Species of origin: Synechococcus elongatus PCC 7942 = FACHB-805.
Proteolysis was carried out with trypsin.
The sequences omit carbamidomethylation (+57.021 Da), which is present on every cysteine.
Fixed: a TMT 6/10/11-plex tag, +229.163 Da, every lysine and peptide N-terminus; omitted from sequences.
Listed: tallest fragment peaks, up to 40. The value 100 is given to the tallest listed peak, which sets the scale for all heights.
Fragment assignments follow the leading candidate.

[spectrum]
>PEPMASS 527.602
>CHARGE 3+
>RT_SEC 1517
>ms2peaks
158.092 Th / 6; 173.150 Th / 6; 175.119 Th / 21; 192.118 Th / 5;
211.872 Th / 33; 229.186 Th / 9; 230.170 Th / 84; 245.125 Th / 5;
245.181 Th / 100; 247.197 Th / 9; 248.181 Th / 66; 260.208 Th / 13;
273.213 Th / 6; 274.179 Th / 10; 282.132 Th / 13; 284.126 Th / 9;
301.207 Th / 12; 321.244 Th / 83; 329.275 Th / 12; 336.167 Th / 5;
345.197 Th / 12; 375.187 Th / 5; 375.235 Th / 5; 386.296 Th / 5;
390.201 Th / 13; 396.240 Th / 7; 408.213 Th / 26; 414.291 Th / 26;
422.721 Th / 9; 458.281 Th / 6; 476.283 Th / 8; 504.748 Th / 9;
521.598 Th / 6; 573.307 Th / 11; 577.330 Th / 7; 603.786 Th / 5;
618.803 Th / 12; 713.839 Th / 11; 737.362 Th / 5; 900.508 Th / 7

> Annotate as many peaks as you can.
y1+	175.119
y3+	375.235
y4+	476.283
y5+	577.330
y6+	737.362
y8++	504.748
y10++	618.803
b1+	345.197
b2+	458.281
b3+	573.307
b5++	422.721
b8++	603.786
y1-NH3+	158.092
y2-NH3+	245.125
p-H2O+++	521.598
tag ion	230.170

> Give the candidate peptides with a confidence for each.
DLDRDCTTLSR
ID confidence: near certain, 99%
Could also be: none found

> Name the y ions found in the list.
y1, y3, y4, y5, y6, y8 and y10.

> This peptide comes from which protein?
Fructose-1,6-bisphosphatase class 1 (fbp, Q59943), residues 13 to 23.